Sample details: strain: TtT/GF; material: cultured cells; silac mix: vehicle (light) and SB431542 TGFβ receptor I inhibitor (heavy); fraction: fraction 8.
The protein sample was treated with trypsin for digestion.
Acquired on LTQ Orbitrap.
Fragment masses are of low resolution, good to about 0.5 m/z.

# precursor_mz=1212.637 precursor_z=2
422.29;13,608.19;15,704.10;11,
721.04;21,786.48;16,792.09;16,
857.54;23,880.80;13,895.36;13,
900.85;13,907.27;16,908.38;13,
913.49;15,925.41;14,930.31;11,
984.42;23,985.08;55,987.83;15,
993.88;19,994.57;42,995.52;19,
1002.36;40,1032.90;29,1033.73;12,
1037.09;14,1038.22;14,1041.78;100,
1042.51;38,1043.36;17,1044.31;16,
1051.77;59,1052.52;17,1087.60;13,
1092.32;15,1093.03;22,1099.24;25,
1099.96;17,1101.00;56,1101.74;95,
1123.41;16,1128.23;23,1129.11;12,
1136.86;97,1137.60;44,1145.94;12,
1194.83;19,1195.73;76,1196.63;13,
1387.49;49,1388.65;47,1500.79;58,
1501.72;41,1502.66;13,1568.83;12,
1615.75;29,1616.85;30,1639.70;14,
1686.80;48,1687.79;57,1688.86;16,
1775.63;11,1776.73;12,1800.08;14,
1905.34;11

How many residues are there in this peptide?
A total of 22 residues.

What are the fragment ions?
422.29 -> y_4 | 786.48 -> y_7 +HQV | 857.54 -> y_8 +A | 994.57 -> y_9 +H | 1387.49 -> y_12 +YTE | 1500.79 -> y_13 +I | 1615.75 -> y_14 +D | 1686.80 -> y_15 +A | 984.42 -> y_18^2 +PAI | 1041.78 -> y_19^2 +N | 1099.24 -> y_20^2 +D | 1775.63 -> b_16 | 1051.77 -> b_19^2 +QVV | 1101.00 -> b_20^2 +V | 1136.86 -> b_21^2 +A | 608.19 -> b_6-17 | 907.27 -> b_9-17 | 995.52 -> y_9 isotope | 1388.65 -> y_12 isotope | 1501.72 -> y_13 isotope | 1616.85 -> y_14 isotope | 1687.79 -> y_15 isotope | 1776.73 -> b_16 isotope

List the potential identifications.
#1 NIDNPAIADIYTEHAHQVVVAK[+6.0201], 0.99

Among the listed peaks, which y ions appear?
y4, y7, y8, y9, y12, y13, y14, y15, y18, y19 and y20.

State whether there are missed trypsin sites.
No site was missed.

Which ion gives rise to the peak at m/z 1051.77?
The ion at m/z 1051.77 is b_19^2, corresponding to the first 19 residues (NIDNPAIADIYTEHAHQVV), charge 2+.

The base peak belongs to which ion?
The signal at m/z 1041.78 corresponds to y_19^2, namely the last 19 residues (NPAIADIYTEHAHQVVVAK), charge 2+.